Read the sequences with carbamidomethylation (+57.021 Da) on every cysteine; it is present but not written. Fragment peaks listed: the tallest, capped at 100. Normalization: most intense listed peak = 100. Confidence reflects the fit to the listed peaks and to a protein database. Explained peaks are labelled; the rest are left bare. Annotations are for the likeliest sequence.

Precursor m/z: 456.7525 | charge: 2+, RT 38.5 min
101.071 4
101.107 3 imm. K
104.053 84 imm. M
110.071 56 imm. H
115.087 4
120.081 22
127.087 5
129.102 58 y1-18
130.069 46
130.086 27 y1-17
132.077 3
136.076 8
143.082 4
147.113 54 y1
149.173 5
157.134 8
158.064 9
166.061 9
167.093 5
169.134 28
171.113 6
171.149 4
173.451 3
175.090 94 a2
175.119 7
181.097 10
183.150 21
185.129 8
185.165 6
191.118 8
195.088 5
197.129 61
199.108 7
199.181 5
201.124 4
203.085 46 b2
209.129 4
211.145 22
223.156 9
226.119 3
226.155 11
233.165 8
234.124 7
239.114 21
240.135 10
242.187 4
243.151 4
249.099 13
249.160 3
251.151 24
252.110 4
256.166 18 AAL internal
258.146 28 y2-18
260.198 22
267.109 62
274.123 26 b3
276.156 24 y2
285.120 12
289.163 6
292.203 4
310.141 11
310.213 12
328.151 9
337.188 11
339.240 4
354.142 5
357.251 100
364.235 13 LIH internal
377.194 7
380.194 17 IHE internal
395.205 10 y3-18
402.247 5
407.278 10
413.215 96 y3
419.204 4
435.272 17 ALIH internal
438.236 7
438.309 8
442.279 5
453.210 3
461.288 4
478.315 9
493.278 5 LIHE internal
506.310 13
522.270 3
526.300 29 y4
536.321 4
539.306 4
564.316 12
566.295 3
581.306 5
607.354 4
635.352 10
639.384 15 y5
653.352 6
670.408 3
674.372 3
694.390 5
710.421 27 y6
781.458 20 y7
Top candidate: MAALIHEK [near certain]
Formula: C40H69N11O11S; Calculated mass: 911.4899 Da; Precursor error: +0.6 ppm; Explained intensity: 47%; Protein match: 3-oxoacyl-(Acyl carrier protein) synthase III (fabH2, D5RCS7); Protein's organism: Fusobacterium nucleatum; Cleavage: one end was not made by the enzyme; Order taken from the database: none

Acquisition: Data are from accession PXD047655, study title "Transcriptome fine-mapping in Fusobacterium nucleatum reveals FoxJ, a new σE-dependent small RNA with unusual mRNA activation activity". The sample is from Fusobacterium nucleatum subsp. nucleatum ATCC 23726. The sample: strain: ATCC 23726; material: cells; genome: NZ_CP028109.1. Peptides were generated by digestion with trypsin. Tandem mass spectra were obtained on Orbitrap Fusion by means of HCD fragmentation.